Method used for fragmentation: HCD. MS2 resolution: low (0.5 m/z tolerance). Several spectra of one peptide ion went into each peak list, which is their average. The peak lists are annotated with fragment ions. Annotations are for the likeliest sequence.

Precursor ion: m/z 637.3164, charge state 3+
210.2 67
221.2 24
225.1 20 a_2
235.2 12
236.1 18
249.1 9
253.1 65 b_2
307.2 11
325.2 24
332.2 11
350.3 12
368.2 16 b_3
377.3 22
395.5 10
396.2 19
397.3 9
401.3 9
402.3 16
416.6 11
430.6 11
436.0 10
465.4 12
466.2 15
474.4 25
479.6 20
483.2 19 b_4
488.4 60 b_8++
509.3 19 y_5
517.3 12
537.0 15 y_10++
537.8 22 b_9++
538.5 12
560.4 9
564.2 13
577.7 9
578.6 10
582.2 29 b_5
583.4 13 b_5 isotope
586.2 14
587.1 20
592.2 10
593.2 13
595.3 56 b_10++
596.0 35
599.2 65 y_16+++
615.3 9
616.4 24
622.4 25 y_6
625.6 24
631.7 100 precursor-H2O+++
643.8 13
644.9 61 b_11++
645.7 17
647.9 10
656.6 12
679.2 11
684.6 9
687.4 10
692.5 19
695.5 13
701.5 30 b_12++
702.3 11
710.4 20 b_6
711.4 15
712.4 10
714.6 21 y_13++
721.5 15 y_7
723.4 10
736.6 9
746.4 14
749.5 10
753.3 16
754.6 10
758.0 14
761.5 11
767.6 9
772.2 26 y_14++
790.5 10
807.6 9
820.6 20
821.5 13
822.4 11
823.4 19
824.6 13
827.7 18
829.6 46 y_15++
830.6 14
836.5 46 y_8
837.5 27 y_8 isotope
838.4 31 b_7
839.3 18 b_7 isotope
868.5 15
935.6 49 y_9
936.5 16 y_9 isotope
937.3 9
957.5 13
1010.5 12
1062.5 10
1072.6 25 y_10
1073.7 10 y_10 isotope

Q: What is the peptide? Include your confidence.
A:
  DHDDVQQHVDVLL[+6.0201]ADGK, 99%

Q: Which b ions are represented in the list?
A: b2, b3, b4, b5, b6, b7, b8, b9, b10, b11 and b12.

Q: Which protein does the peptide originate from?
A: DNA-binding transcriptional dual regulator ModE (modE, P0A9G8), residues 139 to 155.